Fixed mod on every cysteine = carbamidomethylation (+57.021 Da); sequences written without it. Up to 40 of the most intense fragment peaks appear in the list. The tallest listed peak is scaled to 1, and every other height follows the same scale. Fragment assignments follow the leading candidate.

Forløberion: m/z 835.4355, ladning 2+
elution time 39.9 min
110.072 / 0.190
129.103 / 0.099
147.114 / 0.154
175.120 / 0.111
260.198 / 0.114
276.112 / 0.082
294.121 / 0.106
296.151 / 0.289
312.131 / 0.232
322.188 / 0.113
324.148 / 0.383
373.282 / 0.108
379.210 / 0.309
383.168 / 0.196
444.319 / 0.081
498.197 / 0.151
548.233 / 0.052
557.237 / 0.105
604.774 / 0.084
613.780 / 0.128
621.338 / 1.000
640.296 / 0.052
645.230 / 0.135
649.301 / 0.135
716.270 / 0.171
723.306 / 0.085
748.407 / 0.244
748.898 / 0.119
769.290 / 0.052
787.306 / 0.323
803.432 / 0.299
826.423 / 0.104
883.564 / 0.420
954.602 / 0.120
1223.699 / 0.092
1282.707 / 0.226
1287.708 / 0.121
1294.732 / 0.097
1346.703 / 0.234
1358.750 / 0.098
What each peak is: 147.114 = y1, 260.198 = y2, 373.282 = y3, 444.319 = y4, 883.564 = y8, 954.602 = y9, 1287.708 = y12, 1358.750 = y13, 748.407 = y14 2+, 312.131 = b3, 383.168 = b4, 498.197 = b5, 645.230 = b6, 716.270 = b7, 787.306 = b8, 557.237 = b11 2+, 613.780 = b12 2+, 649.301 = b13 2+, 129.103 = y1-H2O, 1223.699 = y12-CH4SO, 294.121 = b3-H2O, 723.306 = b8-CH4SO, 769.290 = b8-H2O, 548.233 = b11-H2O 2+, 604.774 = b12-H2O 2+, 640.296 = b13-H2O 2+, 803.432 = p-CH4SO 2+, 826.423 = p-H2O 2+, 110.072 = immonium H
Match: SSHADM[+15.9949]AAPQTLALLK [very high]
Modified residues: oxidation on M6; Formula: C71H120N20O24S; Theoretical neutral mass: 1668.8505 Da; Precursor mass error: +3.6 ppm; Explained intensity: 59%; Backbone bonds with an ion: 12 of 15; Protein's organism: Homo sapiens; Order not shown by the fragments: P9-T11

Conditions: Biological source: Homo sapiens. Peptides were generated by digestion with trypsin. Precursor fragmentation: HCD.